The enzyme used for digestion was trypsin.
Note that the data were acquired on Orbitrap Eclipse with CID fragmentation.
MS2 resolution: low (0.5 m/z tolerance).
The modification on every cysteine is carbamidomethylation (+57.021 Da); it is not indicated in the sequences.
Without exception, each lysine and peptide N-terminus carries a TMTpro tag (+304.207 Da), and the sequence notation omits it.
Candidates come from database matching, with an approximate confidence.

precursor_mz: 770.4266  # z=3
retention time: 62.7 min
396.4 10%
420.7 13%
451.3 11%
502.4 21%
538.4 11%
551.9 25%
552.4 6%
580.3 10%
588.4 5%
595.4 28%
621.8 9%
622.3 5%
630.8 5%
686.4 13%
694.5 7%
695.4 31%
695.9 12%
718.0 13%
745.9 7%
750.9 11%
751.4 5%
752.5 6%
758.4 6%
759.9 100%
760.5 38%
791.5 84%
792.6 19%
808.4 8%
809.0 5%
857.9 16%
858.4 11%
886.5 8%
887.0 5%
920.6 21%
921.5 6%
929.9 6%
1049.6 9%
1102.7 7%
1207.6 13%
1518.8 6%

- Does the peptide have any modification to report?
  None to report.

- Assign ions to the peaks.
  451.3  y1 +K
538.4  y2 +S
595.4  y3 +G
694.5  y4 +V
791.5  y5 +P
396.4  y5^2+
920.6  y6 +E
1049.6  y7 +E
1207.6  y9 +GT
588.4  b3 +AIV
420.7  b5^2+ +HD
502.4  b6^2+ +Y
1102.7  b7 +V
551.9  b7^2+
580.3  b8^2+ +G
630.8  b9^2+ +T
695.4  b10^2+ +E
1518.8  b11 +E
759.9  b11^2+
808.4  b12^2+ +P
857.9  b13^2+ +V
886.5  b14^2+ +G
929.9  b15^2+ +S
621.8  b9-18^2+
686.4  b10-18^2+
750.9  b11-18^2+
792.6  y5 isotope
921.5  y6 isotope

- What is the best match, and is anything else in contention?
  AIVHDYVGTEEPVGSK, probability 0.99

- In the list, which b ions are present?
  b3, b5, b6, b7, b8, b9, b10, b11, b12, b13, b14 and b15.

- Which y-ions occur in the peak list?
  y1, y2, y3, y4, y5, y6, y7 and y9.

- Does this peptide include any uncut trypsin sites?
  No, none.

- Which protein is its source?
  Heat-inducible transcription repressor HrcA (hrcA, A0A291Q816), residues 12 to 27.